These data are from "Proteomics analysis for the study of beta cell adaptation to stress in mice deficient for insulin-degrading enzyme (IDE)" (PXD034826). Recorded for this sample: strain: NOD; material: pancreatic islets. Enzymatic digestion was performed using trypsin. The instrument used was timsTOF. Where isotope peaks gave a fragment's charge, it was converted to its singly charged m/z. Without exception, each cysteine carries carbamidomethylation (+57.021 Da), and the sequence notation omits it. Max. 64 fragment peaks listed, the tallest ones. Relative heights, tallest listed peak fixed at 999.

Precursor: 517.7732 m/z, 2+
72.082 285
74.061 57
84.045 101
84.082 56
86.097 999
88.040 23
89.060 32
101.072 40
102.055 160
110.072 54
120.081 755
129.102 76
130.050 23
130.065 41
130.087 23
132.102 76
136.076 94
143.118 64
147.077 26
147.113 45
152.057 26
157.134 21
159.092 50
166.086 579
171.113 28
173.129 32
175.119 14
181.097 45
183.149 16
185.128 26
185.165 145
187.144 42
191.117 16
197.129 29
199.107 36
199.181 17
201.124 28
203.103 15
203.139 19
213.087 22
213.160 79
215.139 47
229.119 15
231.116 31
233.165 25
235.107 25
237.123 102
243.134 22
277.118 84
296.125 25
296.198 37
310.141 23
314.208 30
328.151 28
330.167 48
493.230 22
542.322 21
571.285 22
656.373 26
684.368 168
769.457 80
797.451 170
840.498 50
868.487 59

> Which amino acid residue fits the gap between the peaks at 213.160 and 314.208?
For a gap of 101.048, the match is threonine (T), with residue mass 101.048.

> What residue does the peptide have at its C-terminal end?
Phenylalanine, i.e. F.

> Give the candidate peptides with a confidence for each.
VLTIDPTEF
Confidence in the match: fairly high
Other contenders: none in contention

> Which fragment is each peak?
166.086: y1 +F
493.230: y4 +PTE
213.160: b2 +VL
314.208: b3 +T
542.322: b5 +ID
277.118: y2-18
296.198: b3-18
185.165: a2
171.113: internal-PT-28
181.097: internal-PT-18
187.144: internal-LT-28
197.129: internal-LT-18
199.107: internal-PT
201.124: internal-ID-28
213.087: internal-DP
215.139: internal-LT
229.119: internal-ID
310.141: internal-PTE-18
328.151: internal-PTE
330.167: internal-TID
72.082: immonium V
74.061: immonium T
84.045: immonium E-18
86.097: immonium L/I
88.040: immonium D
102.055: immonium E
120.081: immonium F

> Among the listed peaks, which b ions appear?
b2, b3 and b5.

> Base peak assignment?
m/z 86.097 represents immonium L/I, namely the immonium ion of leucine or isoleucine.

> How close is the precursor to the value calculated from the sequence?
The error is -1.3 ppm relative to the theoretical m/z of 517.7739.

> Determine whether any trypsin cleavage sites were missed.
No missed sites.